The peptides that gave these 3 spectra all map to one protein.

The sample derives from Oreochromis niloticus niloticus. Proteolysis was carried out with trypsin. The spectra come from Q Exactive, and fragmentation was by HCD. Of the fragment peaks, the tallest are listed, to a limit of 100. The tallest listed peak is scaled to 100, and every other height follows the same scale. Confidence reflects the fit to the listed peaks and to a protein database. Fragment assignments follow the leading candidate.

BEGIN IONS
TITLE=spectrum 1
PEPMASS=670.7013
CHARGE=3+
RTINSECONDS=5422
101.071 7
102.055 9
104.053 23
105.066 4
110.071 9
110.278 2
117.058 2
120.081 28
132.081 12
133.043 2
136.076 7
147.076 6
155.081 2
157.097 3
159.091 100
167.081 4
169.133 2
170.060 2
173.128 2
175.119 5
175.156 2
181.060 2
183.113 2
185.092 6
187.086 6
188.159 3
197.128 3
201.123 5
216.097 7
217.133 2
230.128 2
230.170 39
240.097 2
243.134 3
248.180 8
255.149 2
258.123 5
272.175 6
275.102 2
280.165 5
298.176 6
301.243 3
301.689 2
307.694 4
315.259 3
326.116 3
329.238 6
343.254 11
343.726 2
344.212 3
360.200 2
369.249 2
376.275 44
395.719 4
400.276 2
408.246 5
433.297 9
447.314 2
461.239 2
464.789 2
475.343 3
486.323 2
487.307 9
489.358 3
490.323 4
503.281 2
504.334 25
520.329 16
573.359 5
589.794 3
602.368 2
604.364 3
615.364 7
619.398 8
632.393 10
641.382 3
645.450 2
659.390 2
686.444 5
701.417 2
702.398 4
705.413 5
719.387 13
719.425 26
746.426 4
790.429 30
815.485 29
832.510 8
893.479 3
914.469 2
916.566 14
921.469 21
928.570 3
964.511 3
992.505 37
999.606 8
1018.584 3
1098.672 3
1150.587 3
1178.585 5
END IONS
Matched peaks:
376.275,y_1
504.334,y_2
632.393,y_3
719.425,y_4
832.510,y_5
1018.584,y_6
343.254,b_1
490.323,b_2
604.364,b_3
719.387,b_4
790.429,b_5
921.469,b_6
992.505,b_7
1178.585,b_8
486.323,y_2-H2O
487.307,y_2-NH3
615.364,y_3-NH3
701.417,y_4-H2O
702.398,y_4-NH3
815.485,y_5-NH3
408.246,y_5-NH3 2+
315.259,a_1
893.479,a_6
964.511,a_7
1150.587,a_8
173.128,IS-CO internal
183.113,IS-H2O internal
201.123,IS internal
216.097,SQ internal
230.128,AW-CO internal
258.123,AW internal
101.071,imm Q
104.053,imm M
120.081,imm F
159.091,imm W
230.170,tag ion
Sequence: [TMT6plex]-LFNDAMAWISQQK[TMT6plex] - 0.99

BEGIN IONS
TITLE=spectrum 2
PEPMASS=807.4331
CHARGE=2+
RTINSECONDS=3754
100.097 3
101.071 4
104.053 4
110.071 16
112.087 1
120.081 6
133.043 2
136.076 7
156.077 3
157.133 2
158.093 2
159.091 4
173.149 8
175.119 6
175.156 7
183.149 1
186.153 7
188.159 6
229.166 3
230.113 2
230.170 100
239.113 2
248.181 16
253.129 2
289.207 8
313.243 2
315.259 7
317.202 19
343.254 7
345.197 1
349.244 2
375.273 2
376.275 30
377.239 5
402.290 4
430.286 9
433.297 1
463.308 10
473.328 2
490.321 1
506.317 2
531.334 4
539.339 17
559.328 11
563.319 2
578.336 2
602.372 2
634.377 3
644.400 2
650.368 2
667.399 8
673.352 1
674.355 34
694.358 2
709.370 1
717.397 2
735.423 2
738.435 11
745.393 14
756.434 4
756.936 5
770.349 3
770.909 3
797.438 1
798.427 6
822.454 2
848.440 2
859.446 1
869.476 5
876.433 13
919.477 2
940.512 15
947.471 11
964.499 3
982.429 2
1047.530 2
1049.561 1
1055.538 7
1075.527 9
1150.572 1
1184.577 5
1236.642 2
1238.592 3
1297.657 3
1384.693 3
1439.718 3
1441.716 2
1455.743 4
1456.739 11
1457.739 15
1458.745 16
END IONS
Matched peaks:
376.275,y_1
539.339,y_2
667.399,y_3
738.435,y_4
869.476,y_5
940.512,y_6
1055.538,y_7
1184.577,y_8
1297.657,y_9
317.202,b_1
430.286,b_2
559.328,b_3
674.355,b_4
745.393,b_5
876.433,b_6
947.471,b_7
1075.527,b_8
1238.592,b_9
650.368,y_3-NH3
289.207,a_1
402.290,a_2
531.334,a_3
717.397,a_5
848.440,a_6
919.477,a_7
1047.530,a_8
798.427,parent-H2O 2+
101.071,imm Q
104.053,imm M
136.076,imm Y
230.170,tag ion
Sequence: [TMT6plex]-SLEDAMAQYK[TMT6plex] - 0.99

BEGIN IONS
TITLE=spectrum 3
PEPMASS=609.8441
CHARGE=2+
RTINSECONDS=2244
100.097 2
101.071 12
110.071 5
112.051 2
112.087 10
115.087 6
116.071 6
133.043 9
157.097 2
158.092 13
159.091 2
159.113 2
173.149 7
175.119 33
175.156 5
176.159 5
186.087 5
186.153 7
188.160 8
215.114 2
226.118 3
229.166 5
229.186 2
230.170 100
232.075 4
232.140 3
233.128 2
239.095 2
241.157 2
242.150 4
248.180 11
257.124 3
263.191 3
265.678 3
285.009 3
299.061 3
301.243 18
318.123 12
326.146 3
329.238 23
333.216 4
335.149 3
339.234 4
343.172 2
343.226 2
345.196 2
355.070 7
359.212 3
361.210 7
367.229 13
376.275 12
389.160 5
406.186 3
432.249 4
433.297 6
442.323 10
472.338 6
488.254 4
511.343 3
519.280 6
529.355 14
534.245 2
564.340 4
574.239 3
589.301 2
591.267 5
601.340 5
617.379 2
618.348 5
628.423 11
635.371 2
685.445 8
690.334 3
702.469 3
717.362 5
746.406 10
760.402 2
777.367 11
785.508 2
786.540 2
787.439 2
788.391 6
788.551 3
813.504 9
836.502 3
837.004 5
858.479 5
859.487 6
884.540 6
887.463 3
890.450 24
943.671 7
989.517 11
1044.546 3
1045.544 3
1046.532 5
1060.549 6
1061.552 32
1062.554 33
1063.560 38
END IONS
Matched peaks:
175.119,y_1
335.149,y_2
406.186,y_3
534.245,y_4
591.267,y_5
690.334,y_6
777.367,y_7
890.450,y_8
329.238,b_1
442.323,b_2
529.355,b_3
628.423,b_4
685.445,b_5
813.504,b_6
884.540,b_7
158.092,y_1-NH3
318.123,y_2-NH3
389.160,y_3-NH3
574.239,y_5-NH3
511.343,b_3-H2O
301.243,a_1
785.508,a_6
257.124,GQA internal
101.071,imm Q
112.087,imm R-NH3
133.043,imm C(cam)
230.170,tag ion
Sequence: [TMT6plex]-VLSVGQAC[Carbamidomethyl]R - 0.99
Likely interfering peptide: [TMT6plex]-EETQAVPLK[TMT6plex]K[TMT6plex] (3+), giving y_1 376.275, b_2 488.254, b_3 589.301, b_4 717.362, b_6 887.463, y_4 943.671

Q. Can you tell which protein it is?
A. Desmoplakin a (DSP, I3JTG4).